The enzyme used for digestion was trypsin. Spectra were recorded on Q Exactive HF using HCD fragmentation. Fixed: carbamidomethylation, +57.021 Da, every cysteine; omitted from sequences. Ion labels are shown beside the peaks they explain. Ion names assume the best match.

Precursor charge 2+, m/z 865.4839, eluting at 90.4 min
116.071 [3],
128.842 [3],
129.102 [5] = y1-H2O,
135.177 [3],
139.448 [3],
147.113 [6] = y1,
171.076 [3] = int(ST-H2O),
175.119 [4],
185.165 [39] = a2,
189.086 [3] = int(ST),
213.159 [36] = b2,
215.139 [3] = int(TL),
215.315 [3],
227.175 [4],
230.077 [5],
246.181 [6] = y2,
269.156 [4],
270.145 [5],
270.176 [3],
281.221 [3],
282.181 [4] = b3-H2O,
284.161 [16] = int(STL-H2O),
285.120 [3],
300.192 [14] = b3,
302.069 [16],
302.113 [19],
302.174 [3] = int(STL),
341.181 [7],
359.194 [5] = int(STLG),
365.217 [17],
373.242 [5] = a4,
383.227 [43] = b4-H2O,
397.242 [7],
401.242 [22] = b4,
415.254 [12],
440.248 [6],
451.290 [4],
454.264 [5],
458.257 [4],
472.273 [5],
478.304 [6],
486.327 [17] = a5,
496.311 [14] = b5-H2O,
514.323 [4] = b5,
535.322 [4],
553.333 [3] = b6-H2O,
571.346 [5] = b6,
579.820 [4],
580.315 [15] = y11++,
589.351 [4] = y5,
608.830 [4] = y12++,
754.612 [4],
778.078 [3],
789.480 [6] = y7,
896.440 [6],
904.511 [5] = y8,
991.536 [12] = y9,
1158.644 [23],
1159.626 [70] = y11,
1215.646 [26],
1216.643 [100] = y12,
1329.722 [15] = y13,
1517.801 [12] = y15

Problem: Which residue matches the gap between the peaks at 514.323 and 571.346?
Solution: Observed difference: 57.023. Matching residue: glycine (G). Residue mass: 57.021.

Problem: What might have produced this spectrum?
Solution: IVSTLGPASN(deam)SLETIVK
How sure: firm

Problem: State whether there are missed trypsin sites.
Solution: There are none.

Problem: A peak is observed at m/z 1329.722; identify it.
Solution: m/z 1329.722 corresponds to y13, i.e. the last 13 residues (LGPASNSLETIVK), charge 1+.

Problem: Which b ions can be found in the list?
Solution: b2, b3, b4, b5 and b6.

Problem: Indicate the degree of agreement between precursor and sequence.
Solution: The mass error is +1.3 ppm, as the calculated m/z is 865.4827.